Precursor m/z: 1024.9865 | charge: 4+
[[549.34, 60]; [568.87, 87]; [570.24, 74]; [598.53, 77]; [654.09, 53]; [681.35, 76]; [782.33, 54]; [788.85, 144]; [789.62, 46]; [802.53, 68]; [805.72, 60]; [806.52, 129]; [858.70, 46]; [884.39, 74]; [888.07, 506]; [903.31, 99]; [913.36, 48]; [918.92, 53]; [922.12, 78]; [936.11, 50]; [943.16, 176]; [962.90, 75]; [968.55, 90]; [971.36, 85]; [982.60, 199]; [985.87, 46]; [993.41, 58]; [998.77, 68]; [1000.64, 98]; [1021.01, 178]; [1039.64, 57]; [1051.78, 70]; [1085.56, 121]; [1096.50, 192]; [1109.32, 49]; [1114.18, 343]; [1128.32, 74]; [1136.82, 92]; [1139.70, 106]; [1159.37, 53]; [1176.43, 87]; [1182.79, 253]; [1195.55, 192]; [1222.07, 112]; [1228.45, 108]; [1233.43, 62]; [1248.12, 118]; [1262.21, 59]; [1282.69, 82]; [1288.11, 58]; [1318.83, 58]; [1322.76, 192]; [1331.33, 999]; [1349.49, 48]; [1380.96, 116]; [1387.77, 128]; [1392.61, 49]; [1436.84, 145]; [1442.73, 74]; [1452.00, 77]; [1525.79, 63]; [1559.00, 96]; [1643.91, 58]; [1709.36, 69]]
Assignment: SQVTHQMAVNVQLPAEHGGLDGGC(cam)IFVDSEDTFRPER (confidence 90%)
Molecular formula: C174H270N52O59S2
Mass error: +0.0 ppm
Share of listed intensity explained: 59%
Cleavages seen: 14 of 36
Order not fixed by the main ion series: S1-Q6, M7-V9, A15-E16, G22-D28, S29-R37
Identified fragments:
568.87 → y9 2+
598.53 → b11 2+
681.35 → b6
788.85 → y21 3+
888.07 → y24 3+
936.11 → b17 2+
943.16 → y16 2+
968.55 → y26 3+
982.60 → b9
993.41 → b19 2+
1000.64 → y17 2+
1085.56 → y19 2+
1096.50 → b10
1114.18 → y20 2+
1136.82 → y9
1139.70 → y31 3+
1182.79 → y21 2+
1195.55 → b11
1282.69 → y23 2+
1331.33 → y24 2+
1387.77 → y25 2+
1436.84 → b13
1442.73 → y26-H2O 2+
1452.00 → y26 2+

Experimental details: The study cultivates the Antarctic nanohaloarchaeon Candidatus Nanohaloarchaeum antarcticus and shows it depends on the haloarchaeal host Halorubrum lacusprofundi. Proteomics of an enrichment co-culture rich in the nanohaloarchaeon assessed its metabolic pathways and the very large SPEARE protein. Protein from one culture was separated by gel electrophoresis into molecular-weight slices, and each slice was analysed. Experimental condition: run type: fraction series; organism: Candidatus Nanohaloarchaeum antarcticus with Halorubrum lacusprofundi (enrichment co-culture); material: cells (whole cell protein extract); extract: SDS-PAGE gel slice, in-gel trypsin digest; fraction: gel slice below 52 kDa. Peptides were produced with trypsin as the protease. The instrument was Orbitrap Fusion Lumos. Fragment tolerance: 0.5 m/z.